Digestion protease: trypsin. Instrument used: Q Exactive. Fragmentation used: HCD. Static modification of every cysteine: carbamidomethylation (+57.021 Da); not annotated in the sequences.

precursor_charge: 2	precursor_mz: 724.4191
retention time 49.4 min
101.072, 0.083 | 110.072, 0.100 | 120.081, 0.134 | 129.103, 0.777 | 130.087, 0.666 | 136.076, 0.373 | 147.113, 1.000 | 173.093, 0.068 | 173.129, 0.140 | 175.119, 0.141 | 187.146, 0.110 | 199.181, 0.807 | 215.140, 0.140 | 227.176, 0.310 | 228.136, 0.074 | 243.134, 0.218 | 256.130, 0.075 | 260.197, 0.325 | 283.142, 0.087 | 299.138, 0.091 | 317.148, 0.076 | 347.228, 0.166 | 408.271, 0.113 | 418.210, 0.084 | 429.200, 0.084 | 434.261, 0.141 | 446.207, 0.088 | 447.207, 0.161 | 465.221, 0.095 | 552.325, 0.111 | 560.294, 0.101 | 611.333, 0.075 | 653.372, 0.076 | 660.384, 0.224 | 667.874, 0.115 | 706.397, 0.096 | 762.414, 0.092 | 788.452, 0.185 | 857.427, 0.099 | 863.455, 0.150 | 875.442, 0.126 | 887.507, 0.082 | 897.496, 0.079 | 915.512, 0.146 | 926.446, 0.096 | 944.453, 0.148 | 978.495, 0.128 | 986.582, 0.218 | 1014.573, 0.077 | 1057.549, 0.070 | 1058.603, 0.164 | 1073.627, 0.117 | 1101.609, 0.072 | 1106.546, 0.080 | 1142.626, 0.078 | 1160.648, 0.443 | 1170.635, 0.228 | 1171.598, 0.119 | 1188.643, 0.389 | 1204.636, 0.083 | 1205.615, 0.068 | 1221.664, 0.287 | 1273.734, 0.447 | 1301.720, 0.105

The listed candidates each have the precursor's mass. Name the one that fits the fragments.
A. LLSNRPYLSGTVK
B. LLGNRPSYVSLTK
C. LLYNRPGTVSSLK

C - LLYNRPGTVSSLK. b and y ions matched: 8 for A, 6 for B and 16 for C.

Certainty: confident
Fragment annotation: 147.113: y1, 199.181: a2, 129.103: y1-H2O, 130.087: y1-NH3, 1273.734: a12, 1160.648: a11, 1188.643: b11, 136.076: immonium Y, 260.197: y2, 227.176: b2, 1221.664: y11, 1170.635: b11-H2O, 660.384: b5, 986.582: a9, 788.452: y8, 347.228: y3, 1058.603: y10, 915.512: b8, 434.261: y4, 1171.598: b11-NH3, 667.874: y12(2+), 1301.720: b12, 1204.636: y11-NH3, 887.507: a8, 897.496: b8-H2O, 1014.573: b9, 611.333: y11(2+), 256.130: PGT internal, 1101.609: b10